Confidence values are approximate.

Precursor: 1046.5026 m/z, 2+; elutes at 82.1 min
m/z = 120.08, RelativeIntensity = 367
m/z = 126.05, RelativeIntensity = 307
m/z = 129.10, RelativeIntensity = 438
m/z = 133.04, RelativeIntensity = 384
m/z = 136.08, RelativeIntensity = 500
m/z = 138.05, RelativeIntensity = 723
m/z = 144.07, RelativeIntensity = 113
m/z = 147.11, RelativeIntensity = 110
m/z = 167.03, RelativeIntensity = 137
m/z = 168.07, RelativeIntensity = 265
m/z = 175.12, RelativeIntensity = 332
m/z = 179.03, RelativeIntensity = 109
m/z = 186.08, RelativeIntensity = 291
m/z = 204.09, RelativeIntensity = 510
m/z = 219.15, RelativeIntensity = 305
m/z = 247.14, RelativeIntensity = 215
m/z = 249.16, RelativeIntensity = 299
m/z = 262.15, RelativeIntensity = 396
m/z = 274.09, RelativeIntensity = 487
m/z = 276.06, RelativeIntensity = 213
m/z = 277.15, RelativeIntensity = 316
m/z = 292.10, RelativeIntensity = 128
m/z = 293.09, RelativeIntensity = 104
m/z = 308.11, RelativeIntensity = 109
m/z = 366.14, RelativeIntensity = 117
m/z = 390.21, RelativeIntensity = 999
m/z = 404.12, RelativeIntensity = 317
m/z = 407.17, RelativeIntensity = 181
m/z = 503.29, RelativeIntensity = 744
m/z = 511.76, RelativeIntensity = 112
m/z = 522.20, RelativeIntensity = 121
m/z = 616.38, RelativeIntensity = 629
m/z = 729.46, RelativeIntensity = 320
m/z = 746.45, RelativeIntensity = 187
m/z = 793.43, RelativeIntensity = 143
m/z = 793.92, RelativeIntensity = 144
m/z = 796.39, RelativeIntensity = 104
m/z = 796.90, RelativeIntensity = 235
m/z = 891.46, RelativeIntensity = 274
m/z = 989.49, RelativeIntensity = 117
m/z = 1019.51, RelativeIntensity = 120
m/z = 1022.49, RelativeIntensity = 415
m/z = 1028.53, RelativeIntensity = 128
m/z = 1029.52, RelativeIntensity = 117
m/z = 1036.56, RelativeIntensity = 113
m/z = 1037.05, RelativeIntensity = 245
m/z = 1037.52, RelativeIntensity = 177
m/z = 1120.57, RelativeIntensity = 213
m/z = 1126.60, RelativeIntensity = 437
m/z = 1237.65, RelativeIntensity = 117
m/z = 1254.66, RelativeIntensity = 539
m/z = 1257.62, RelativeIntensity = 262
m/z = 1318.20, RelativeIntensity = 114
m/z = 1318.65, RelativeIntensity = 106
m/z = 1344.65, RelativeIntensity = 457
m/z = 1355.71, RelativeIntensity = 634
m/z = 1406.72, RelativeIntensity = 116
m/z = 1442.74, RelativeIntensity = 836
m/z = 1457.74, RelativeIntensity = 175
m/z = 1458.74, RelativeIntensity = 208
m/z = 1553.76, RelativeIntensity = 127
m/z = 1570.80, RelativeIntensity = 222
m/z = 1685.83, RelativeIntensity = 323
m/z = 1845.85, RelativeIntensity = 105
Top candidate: VFC(+57.02)DQSTQN(-17.03)GGWLLIQSR, probability 70%
Neutral mass: 2090.991 Da
Marked peaks:
m/z = 120.08, RelativeIntensity = 367, ann = imm(F)
m/z = 126.05, RelativeIntensity = 307, ann = ?
m/z = 129.10, RelativeIntensity = 438, ann = ?
m/z = 133.04, RelativeIntensity = 384, ann = imm(C(cam))
m/z = 136.08, RelativeIntensity = 500, ann = ?
m/z = 138.05, RelativeIntensity = 723, ann = ?
m/z = 144.07, RelativeIntensity = 113, ann = ?
m/z = 147.11, RelativeIntensity = 110, ann = ?
m/z = 167.03, RelativeIntensity = 137, ann = ?
m/z = 168.07, RelativeIntensity = 265, ann = ?
m/z = 175.12, RelativeIntensity = 332, ann = y1
m/z = 179.03, RelativeIntensity = 109, ann = ?
m/z = 186.08, RelativeIntensity = 291, ann = ?
m/z = 204.09, RelativeIntensity = 510, ann = ?
m/z = 219.15, RelativeIntensity = 305, ann = a2
m/z = 247.14, RelativeIntensity = 215, ann = b2
m/z = 249.16, RelativeIntensity = 299, ann = ?
m/z = 262.15, RelativeIntensity = 396, ann = y2
m/z = 274.09, RelativeIntensity = 487, ann = ?
m/z = 276.06, RelativeIntensity = 213, ann = int. C(+57.02)D
m/z = 277.15, RelativeIntensity = 316, ann = ?
m/z = 292.10, RelativeIntensity = 128, ann = ?
m/z = 293.09, RelativeIntensity = 104, ann = ?
m/z = 308.11, RelativeIntensity = 109, ann = int. FC(+57.02)
m/z = 366.14, RelativeIntensity = 117, ann = ?
m/z = 390.21, RelativeIntensity = 999, ann = y3
m/z = 404.12, RelativeIntensity = 317, ann = int. C(+57.02)DQ
m/z = 407.17, RelativeIntensity = 181, ann = b3
m/z = 503.29, RelativeIntensity = 744, ann = y4
m/z = 511.76, RelativeIntensity = 112, ann = ?
m/z = 522.20, RelativeIntensity = 121, ann = b4
m/z = 616.38, RelativeIntensity = 629, ann = y5
m/z = 729.46, RelativeIntensity = 320, ann = y6
m/z = 746.45, RelativeIntensity = 187, ann = ?
m/z = 793.43, RelativeIntensity = 143, ann = ?
m/z = 793.92, RelativeIntensity = 144, ann = ?
m/z = 796.39, RelativeIntensity = 104, ann = ?
m/z = 796.90, RelativeIntensity = 235, ann = ?
m/z = 891.46, RelativeIntensity = 274, ann = ?
m/z = 989.49, RelativeIntensity = 117, ann = ?
m/z = 1019.51, RelativeIntensity = 120, ann = ?
m/z = 1022.49, RelativeIntensity = 415, ann = ?
m/z = 1028.53, RelativeIntensity = 128, ann = ?
m/z = 1029.52, RelativeIntensity = 117, ann = ?
m/z = 1036.56, RelativeIntensity = 113, ann = ?
m/z = 1037.05, RelativeIntensity = 245, ann = ?
m/z = 1037.52, RelativeIntensity = 177, ann = ?
m/z = 1120.57, RelativeIntensity = 213, ann = ?
m/z = 1126.60, RelativeIntensity = 437, ann = y10
m/z = 1237.65, RelativeIntensity = 117, ann = ?
m/z = 1254.66, RelativeIntensity = 539, ann = y11
m/z = 1257.62, RelativeIntensity = 262, ann = ?
m/z = 1318.20, RelativeIntensity = 114, ann = ?
m/z = 1318.65, RelativeIntensity = 106, ann = ?
m/z = 1344.65, RelativeIntensity = 457, ann = ?
m/z = 1355.71, RelativeIntensity = 634, ann = y12
m/z = 1406.72, RelativeIntensity = 116, ann = ?
m/z = 1442.74, RelativeIntensity = 836, ann = y13
m/z = 1457.74, RelativeIntensity = 175, ann = ?
m/z = 1458.74, RelativeIntensity = 208, ann = ?
m/z = 1553.76, RelativeIntensity = 127, ann = y14-NH3
m/z = 1570.80, RelativeIntensity = 222, ann = y14
m/z = 1685.83, RelativeIntensity = 323, ann = y15
m/z = 1845.85, RelativeIntensity = 105, ann = y16

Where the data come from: The sample comes from Dicentrarchus labrax. Recorded for this sample: material: blood serum. enzyme=trypsin. Spectrometer: Orbitrap Exploris 480.